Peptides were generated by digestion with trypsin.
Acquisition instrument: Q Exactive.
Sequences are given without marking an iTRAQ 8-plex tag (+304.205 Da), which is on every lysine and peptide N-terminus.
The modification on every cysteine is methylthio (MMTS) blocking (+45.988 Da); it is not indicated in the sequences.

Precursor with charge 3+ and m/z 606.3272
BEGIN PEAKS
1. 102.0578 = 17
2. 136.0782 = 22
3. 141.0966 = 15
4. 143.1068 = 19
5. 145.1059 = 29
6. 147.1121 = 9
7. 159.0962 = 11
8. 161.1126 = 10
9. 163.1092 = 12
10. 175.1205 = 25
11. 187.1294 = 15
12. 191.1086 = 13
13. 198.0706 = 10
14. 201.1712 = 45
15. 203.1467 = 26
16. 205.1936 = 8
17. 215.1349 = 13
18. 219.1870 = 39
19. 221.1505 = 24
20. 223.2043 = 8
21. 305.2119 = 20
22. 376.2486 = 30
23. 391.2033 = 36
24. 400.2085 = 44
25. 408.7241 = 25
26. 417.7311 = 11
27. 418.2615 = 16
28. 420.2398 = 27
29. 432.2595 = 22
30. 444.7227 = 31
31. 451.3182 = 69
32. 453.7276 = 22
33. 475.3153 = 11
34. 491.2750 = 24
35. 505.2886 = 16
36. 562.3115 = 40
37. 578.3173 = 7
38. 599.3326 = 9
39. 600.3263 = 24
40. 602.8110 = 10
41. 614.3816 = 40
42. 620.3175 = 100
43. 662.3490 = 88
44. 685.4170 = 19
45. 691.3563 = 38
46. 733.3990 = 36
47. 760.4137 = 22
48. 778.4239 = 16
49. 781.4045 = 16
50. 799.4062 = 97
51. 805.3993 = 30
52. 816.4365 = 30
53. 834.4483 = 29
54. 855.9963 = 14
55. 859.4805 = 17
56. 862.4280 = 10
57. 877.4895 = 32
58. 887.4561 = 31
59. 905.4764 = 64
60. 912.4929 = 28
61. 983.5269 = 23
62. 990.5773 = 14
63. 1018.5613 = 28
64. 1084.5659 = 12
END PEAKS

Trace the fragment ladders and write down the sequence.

A neutral mass of 1815.960 Da follows from the precursor at m/z 606.3272 with charge 3+.

For the y series, read from the C-terminus and start from water plus a proton (19.018):
y1 175.1205: +156.1027 = R
y ion 432.2595: +257.1390 = a gap (could be R + T, in either order)
y ion 662.3490: +230.0895 = a gap (could be E + T, or M + V, in either order)
y ion 799.4062: +137.0572 = H
y ion 912.4929: +113.0867 = L/I
y ion 983.5269: +71.0340 = A
y ion 1084.5659: +101.0390 = T
Spacing between the final y ion and MH+: 732.40 = a gap that this step does not resolve

Stepping through the b ions from the N-terminus, beginning from a proton (1.007):
b1 376.2486: +375.2413 = A with the terminal +304.21
b2 505.2886: +129.0400 = E
b3 620.3175: +115.0289 = D
b4 733.3990: +113.0815 = L/I
b5 834.4483: +101.0493 = T
b6 905.4764: +71.0281 = A
b7 1018.5613: +113.0849 = L/I

Together the steps give AEDLTALH[gap 230.0895][gap 257.1390]R, with each open stretch written as its mass. L stands for leucine or isoleucine, which have the same mass.

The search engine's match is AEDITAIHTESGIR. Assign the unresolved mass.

230.0895 Da is TE, whose residues add up to 230.090.
257.1390 Da is SGI, whose residues add up to 257.138.
Whole peptide: calculated 1815.963 Da, measured 1815.960.

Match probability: 99%
Fragment annotation:
175.1205,y1
432.2595,y4
662.3490,y6
799.4062,y7
400.2085,y7++
912.4929,y8
983.5269,y9
1084.5659,y10
599.3326,y11++
376.2486,b1
505.2886,b2
620.3175,b3
733.3990,b4
834.4483,b5
905.4764,b6
1018.5613,b7
578.3173,b8++
781.4045,y7-H2O
391.2033,y7-H2O++
816.4365,b5-H2O
877.4895,a6
990.5773,a7
600.3263,p-H2O+++
305.2119,tag ion